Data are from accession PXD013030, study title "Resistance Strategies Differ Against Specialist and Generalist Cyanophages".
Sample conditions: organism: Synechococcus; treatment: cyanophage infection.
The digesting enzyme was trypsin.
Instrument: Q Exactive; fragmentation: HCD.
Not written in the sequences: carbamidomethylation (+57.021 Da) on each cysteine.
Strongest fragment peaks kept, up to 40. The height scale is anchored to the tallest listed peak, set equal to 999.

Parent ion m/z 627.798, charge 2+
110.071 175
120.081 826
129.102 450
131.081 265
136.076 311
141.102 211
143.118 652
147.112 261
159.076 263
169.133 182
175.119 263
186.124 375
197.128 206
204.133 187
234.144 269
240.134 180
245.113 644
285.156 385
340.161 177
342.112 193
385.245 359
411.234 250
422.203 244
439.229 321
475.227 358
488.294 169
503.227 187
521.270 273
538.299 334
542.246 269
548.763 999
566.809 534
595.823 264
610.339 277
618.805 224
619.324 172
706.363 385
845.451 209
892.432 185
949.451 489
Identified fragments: 147.112 is y1 +K, 488.294 is y4 +ANR, 706.363 is y6 +SM, 892.432 is y8 +GE, 949.451 is y9 +G, 475.227 is y9++, 548.763 is y10++ +F, 159.076 is b2 +SA, 129.102 is y1-H2O, 131.081 is a2, 120.081 is imm. F
Call: SAFGGESMANRK (secure)
Chemical formula: C51H83N17O18S
Calculated mass: 1253.5823 Da
Matched intensity: 36%
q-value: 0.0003
Observed mass: 1253.581 Da